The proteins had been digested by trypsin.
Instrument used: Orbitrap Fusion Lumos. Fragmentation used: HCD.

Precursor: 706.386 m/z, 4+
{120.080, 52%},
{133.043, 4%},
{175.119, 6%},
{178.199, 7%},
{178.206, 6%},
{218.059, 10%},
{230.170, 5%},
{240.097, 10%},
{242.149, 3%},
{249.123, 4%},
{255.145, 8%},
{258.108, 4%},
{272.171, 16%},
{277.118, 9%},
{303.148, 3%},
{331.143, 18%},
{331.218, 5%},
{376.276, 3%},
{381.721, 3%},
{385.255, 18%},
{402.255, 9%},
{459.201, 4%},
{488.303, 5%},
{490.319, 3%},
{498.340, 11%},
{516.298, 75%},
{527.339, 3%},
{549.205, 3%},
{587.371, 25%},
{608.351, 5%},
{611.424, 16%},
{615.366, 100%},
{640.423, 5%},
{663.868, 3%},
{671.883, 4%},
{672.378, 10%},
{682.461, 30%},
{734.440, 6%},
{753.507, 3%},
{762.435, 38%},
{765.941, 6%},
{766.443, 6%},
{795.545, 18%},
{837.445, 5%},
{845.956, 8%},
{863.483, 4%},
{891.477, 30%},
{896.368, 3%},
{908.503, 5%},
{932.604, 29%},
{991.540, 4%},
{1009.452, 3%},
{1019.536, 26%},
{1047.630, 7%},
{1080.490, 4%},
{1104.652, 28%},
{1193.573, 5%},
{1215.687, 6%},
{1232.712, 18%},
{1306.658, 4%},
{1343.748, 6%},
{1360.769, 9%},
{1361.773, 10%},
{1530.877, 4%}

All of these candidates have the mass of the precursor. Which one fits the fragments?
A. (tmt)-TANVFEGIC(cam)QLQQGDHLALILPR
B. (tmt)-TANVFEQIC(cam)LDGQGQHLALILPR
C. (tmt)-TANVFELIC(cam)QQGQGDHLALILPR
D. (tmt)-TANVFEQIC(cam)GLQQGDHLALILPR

D. b and y ions matched to peaks: 18 for A, 18 for B, 17 for C and 22 for D.

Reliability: 99%
Fragment ions: 120.080 [imm(F)]; 133.043 [imm(C(cam))]; 175.119 [y(1)]; 218.059 [int. C(cam)G]; 230.170 [tag ion]; 240.097 [int. EQ-H2O]; 242.149 [int. QI]; 249.123 [int. FE-CO]; 255.145 [y(2)-NH3]; 258.108 [int. EQ]; 272.171 [y(2)]; 277.118 [int. FE]; 331.143 [int. IC(cam)G]; 331.218 [b(1)]; 385.255 [y(3)]; 402.255 [b(2)]; 459.201 [int. QIC(cam)G]; 488.303 [a(3)]; 498.340 [y(4)]; 516.298 [b(3)]; 587.371 [a(4)]; 608.351 [y(11)-NH3(2+)]; 611.424 [y(5)]; 615.366 [b(4)]; 671.883 [y(12)-H2O(2+)]; 672.378 [y(12)-NH3(2+)]; 682.461 [y(6)]; 734.440 [a(5)]; 762.435 [b(5)]; 765.941 [y(14)(2+)]; 766.443 [y(14)(2+)+i]; 795.545 [y(7)]; 837.445 [y(15)-NH3(2+)]; 845.956 [y(15)(2+)]; 863.483 [a(6)]; 891.477 [b(6)]; 932.604 [y(8)]; 991.540 [a(7)]; 1019.536 [b(7)]; 1047.630 [y(9)]; 1104.652 [y(10)]; 1215.687 [y(11)-NH3]; 1232.712 [y(11)]; 1343.748 [y(12)-NH3]; 1360.769 [y(12)]; 1361.773 [y(12)+i]; 1530.877 [y(14)]